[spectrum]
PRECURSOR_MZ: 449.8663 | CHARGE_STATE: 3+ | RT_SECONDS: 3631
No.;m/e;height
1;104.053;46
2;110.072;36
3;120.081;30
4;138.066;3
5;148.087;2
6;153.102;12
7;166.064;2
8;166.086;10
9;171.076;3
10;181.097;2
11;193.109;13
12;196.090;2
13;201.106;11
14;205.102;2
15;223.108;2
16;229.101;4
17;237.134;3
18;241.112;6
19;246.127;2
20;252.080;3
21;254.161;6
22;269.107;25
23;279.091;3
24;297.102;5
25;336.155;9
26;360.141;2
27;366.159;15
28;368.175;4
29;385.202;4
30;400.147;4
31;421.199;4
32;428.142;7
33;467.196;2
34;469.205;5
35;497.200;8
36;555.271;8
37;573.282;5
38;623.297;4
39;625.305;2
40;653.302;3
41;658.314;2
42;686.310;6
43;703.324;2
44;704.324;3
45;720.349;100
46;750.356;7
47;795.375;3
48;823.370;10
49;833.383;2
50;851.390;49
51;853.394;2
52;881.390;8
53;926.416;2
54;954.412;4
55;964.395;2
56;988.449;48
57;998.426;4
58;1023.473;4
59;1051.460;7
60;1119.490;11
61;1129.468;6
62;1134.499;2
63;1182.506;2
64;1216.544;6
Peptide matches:
1. MPMHMPRM[Oxidation]PGF (confidence 0.75)
2. MPMHMPRMP[Oxidation]GF (confidence 0.25)
Organism: Homo sapiens | Measured neutral mass: 1346.577 Da
Assignments for the first candidate: 104.053 = immonium M | 110.072 = immonium H | 120.081 = immonium F | 166.086 = y1 | 201.106 = a2 | 223.108 = y2 | 229.101 = b2 | 241.112 = int(MH-CO) | 254.161 = int(PR) | 269.107 = int(MH) | 360.141 = b3 | 366.159 = int(PMH) | 385.202 = int(MPR) | 400.147 = int(MHM) | 467.196 = y4 | 469.205 = a4 | 497.200 = b4 | 555.271 = int(PRM[Oxidation]PG) | 623.297 = y5 | 703.324 = y6-NH3 | 720.349 = y6 | 750.356 = int(PMHMPR) | 851.390 = y7 | 853.394 = a7 | 881.390 = b7 | 988.449 = y8 | 1119.490 = y9 | 1182.506 = b10 | 1216.544 = y10

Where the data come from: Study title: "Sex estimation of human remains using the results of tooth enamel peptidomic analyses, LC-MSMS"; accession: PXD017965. Sample from Homo sapiens. The study tests whether LC-MS/MS peptidomics of tooth enamel can estimate the sex of human remains by detecting X- and Y-chromosome amelogenin peptides. Teeth from 23 individuals of different archaeological age, preservation state and tooth generation (deciduous and permanent) were acid-etched and analysed. Two teeth were etched three times in succession; the others were etched once. Recorded for this sample: material: tooth enamel (archaeological remains). No protease digestion was performed before the peptides were measured. Data acquired on Q Exactive.